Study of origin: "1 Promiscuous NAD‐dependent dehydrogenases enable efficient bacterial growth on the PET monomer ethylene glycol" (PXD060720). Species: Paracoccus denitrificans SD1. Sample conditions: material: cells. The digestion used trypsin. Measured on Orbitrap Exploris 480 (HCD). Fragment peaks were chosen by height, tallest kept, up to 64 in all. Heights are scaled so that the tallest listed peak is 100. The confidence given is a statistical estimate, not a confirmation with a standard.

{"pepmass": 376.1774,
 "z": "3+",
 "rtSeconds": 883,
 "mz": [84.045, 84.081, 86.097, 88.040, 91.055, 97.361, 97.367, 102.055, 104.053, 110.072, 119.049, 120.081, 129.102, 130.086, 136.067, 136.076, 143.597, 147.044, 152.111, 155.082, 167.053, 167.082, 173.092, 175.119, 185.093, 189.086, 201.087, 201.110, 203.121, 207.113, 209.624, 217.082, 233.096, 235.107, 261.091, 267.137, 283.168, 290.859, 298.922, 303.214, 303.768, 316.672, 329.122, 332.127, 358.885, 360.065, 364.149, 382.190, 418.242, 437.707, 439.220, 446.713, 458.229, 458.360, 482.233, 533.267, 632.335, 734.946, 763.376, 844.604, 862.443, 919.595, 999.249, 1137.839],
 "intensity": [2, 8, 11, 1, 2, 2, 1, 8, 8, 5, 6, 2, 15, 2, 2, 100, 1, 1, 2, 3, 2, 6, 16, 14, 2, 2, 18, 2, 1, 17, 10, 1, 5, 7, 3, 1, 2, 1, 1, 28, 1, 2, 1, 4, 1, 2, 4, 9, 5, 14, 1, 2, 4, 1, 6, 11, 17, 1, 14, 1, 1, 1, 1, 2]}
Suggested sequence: YAEMVDDKR
Reliability: almost certain
Not ruled out: none
Mods: none | Elemental formula: C47H75N13O17S | Precursor error: -1.9 ppm | Bond coverage: 8 of 8 | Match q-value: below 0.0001 | Protein match: Ribonucleoside-diphosphate reductase (Pden_4377, A1BA97) | Protein positions: 327-335 | Order not shown by the fragments: none
Assignments:
136.076 → immonium Y
303.214 → y2
201.087 → internal-AE
632.335 → y5
207.113 → a2
173.092 → internal-AE-28
763.376 → y6
437.707 → y7-18^2
175.119 → y1
533.267 → y4
209.624 → y3^2
382.190 → y6^2
102.055 → immonium E
104.053 → immonium M
84.081 → immonium K-17
235.107 → b2
482.233 → y8^2
418.242 → y3
233.096 → internal-EM-28
364.149 → b3
332.127 → internal-AEM
261.091 → internal-EM
316.672 → y5^2
84.045 → immonium E-18
201.110 → y3-17^2
446.713 → y7^2
152.111 → y2^2
267.137 → y4^2
88.040 → immonium D
143.597 → y2-17^2